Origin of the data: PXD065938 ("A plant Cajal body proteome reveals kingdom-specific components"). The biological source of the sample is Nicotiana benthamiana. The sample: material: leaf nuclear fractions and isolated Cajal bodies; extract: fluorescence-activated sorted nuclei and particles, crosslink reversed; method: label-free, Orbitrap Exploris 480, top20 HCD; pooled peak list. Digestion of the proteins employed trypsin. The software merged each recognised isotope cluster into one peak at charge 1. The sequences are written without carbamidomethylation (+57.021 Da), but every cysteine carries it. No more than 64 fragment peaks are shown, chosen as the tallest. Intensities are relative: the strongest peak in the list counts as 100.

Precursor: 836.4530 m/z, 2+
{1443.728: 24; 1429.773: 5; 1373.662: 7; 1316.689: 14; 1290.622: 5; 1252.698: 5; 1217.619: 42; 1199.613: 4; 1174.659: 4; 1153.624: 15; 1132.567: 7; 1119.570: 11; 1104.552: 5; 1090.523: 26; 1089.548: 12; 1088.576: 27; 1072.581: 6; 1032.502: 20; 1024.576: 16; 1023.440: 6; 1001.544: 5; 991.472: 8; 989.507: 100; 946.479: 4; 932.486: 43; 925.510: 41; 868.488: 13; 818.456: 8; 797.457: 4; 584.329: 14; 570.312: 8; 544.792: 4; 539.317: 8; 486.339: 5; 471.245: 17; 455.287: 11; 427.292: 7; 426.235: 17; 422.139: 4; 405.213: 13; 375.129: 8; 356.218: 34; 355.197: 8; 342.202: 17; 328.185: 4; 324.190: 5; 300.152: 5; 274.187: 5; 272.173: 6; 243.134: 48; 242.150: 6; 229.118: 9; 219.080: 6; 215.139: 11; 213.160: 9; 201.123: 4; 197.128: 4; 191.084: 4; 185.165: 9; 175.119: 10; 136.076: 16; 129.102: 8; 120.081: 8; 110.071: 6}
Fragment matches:
y1: 175.119
y2: 274.187
y4: 486.339
y8: 932.486
y9: 989.507
y10: 1088.576
y10(2+): 544.792
y11: 1217.619
y12: 1316.689
y13: 1429.773
b2: 243.134
b3: 356.218
b4: 455.287
b5: 584.329
y8-CH4SO: 868.488
y9-CH4SO: 925.510
y10-CH4SO: 1024.576
y11-CH4SO: 1153.624
y11-H2O: 1199.613
y12-CH4SO: 1252.698
a2: 215.139
a4: 427.292
int LV-CO: 185.165
int VE-CO: 201.123
int LV: 213.160
int VE: 229.118
int ELV-H2O: 324.190
int VEV: 328.185
int ELV: 342.202
int ELVE: 471.245
Proposed peptides:
  IELVEVGPSM[Oxidation]DLVVR (prob. 0.99)
Formula: C73H126N18O24S | Mass error: +0.1 ppm | Matched intensity: 65% | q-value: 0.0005 | Observed mass: 1670.891 Da